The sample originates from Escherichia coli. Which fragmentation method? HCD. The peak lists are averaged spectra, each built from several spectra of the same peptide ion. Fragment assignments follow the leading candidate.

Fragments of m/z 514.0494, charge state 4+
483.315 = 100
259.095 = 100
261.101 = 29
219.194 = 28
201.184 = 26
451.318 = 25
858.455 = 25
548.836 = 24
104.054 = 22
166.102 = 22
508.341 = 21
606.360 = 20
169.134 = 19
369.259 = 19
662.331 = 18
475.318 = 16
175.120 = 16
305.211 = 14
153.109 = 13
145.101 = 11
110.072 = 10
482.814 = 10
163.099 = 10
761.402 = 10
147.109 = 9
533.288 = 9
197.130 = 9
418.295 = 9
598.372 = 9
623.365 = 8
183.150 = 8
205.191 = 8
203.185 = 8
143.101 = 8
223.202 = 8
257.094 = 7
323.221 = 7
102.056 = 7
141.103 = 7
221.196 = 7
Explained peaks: 175.12 y1, 533.29 y4, 662.33 y5, 761.40 y6, 858.46 y7, 369.26 b1++, 483.32 b3++, 548.84 b4++, 598.37 b5++, 102.06 Imm-E, 104.05 Imm-M, 305.21 intact tag
Candidate sequences:
1. [iTRAQ8plex]-K[iTRAQ8plex]LDMVPVEC[Carbamidomethyl]VVR, probability 99%
Calculated mass: 2052.1685 Da
Species: Escherichia coli